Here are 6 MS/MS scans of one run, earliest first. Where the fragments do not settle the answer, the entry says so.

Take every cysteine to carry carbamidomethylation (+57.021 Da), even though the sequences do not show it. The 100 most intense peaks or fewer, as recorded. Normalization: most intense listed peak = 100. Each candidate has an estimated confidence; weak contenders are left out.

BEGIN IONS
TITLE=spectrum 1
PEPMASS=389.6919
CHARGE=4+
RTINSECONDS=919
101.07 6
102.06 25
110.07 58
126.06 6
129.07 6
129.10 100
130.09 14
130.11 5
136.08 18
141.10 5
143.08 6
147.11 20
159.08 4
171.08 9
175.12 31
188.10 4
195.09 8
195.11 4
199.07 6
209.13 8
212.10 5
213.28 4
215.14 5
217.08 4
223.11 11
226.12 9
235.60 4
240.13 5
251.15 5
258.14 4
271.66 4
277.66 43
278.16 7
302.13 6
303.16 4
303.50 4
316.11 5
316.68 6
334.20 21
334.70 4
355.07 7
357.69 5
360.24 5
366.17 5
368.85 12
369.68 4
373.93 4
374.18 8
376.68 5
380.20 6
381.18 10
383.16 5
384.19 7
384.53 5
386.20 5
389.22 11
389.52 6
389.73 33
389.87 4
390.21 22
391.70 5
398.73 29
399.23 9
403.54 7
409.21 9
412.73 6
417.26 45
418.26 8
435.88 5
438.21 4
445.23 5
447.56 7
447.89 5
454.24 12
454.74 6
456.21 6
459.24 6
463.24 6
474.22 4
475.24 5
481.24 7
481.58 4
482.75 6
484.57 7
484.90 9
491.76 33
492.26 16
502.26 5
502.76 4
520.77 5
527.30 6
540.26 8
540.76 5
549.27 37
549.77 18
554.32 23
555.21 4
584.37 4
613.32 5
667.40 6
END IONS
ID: none found

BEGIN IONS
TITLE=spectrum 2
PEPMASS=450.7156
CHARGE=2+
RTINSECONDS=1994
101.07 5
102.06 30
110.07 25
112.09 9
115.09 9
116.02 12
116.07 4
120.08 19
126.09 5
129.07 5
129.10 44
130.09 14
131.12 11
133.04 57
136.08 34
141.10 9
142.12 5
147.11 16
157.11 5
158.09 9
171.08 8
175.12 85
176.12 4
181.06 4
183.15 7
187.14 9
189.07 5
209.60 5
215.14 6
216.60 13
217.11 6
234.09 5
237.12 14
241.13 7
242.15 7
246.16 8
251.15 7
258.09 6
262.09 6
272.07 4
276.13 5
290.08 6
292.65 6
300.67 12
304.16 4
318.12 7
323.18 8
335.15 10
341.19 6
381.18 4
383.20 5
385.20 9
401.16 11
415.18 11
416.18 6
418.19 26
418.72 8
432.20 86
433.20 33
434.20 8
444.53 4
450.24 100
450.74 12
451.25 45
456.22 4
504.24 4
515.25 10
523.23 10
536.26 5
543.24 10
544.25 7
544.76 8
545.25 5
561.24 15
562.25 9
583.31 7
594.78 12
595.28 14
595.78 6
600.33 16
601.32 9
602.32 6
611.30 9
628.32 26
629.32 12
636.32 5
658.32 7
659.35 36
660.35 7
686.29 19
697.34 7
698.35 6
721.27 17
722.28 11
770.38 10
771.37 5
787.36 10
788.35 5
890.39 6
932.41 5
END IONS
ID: unassigned
Part of the spectrum fits: CTRPICEPCR, 3+, precursor 450.20. Ions: y1 175.12, b2 262.09, b3 418.19, y3 432.20, y4 561.24, b5 628.32, y5 721.27

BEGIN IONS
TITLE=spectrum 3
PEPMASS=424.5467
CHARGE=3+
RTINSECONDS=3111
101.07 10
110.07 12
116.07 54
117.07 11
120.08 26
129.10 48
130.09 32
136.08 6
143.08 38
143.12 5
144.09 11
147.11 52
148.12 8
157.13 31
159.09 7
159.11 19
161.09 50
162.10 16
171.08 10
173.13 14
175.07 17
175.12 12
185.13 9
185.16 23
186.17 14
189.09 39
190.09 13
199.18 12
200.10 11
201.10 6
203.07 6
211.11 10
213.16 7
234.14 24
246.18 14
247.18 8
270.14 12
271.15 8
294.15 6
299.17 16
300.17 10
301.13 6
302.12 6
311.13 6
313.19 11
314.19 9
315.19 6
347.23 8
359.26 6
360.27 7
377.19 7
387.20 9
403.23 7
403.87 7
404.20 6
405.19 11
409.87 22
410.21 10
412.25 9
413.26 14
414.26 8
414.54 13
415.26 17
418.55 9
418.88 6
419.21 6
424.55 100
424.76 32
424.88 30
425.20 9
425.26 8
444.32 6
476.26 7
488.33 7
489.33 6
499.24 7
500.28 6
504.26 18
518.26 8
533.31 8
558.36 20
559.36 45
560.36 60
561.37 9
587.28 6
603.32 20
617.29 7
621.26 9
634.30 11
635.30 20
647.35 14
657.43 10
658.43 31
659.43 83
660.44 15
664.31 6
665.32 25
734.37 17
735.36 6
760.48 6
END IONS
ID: none found

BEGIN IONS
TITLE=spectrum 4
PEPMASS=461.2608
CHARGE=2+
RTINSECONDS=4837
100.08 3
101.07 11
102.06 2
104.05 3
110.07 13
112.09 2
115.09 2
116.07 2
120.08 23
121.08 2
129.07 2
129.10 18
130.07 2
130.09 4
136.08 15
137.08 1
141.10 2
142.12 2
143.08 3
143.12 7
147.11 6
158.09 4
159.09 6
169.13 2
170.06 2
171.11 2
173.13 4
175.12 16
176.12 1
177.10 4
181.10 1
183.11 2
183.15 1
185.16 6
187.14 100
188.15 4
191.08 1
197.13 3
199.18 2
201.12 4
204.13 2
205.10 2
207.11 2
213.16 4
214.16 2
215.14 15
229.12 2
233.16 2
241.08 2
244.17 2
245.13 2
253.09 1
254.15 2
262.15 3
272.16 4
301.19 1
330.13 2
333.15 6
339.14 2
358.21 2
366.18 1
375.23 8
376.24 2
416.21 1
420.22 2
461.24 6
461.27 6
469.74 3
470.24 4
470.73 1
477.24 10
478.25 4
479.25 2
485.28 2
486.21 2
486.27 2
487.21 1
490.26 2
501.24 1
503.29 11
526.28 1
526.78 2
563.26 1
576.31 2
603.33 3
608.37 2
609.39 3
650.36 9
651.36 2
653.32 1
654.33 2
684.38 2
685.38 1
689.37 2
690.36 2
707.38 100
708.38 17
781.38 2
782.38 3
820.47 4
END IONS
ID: TLQGFLSR, 45%; alternatively TLGQFLSR, 30%; alternatively something else, 25%
These differ by one swap of neighbours.
Fragment assignments (top candidate):
- 101.07: imm(Q)
- 112.09: imm(R-NH3)
- 120.08: imm(F)
- 121.08: imm(F) isotope
- 158.09: y1-NH3
- 173.13: int LS-CO
- 175.12: y1
- 176.12: y1 isotope
- 177.10: int GF-CO
- 183.11: int LS-H2O
- 187.14: a2
- 188.15: a2 isotope
- 197.13: b2-H2O
- 201.12: int LS
- 205.10: int GF
- 215.14: b2
- 245.13: y2-NH3
- 262.15: y2
- 333.15: int QGF
- 358.21: y3-NH3
- 375.23: y3
- 376.24: y3 isotope
- 689.37: y6-H2O
- 690.36: y6-NH3
- 707.38: y6
- 708.38: y6 isotope
- 820.47: y7
Another precursor seems to contribute: LDKSQIHDIVLVGGSTR, 4+, precursor 460.26. Ions: b2 229.12, y4 420.22, y5 477.24, y6 576.31, b6 685.38

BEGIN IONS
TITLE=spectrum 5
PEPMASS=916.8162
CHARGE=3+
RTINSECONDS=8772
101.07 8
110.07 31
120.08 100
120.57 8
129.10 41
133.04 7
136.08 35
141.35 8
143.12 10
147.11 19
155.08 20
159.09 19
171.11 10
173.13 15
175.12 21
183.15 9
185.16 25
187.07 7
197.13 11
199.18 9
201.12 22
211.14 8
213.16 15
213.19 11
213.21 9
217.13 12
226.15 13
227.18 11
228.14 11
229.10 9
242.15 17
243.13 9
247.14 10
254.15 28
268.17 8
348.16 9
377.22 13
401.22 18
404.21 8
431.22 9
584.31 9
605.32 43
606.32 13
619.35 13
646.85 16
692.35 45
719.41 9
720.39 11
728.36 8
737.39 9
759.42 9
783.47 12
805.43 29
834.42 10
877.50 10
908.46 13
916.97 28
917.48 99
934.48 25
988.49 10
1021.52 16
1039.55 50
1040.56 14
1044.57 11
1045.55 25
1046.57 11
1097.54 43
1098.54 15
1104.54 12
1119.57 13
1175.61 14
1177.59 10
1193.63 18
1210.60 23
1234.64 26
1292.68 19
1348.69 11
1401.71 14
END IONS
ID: not identified

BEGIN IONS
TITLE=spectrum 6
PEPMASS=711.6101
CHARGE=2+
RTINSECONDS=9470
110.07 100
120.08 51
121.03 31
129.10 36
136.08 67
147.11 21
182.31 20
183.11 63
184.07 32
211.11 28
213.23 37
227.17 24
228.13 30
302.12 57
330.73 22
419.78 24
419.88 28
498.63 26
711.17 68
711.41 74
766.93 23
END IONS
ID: no reliable match

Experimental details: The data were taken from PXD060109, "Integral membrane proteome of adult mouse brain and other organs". The sample was sourced from Mus musculus. Recorded for this sample: genotype: wild type; material: intestine; extract: integral membrane fraction (carbonate-extracted); time: adult. Digestion of the proteins employed trypsin.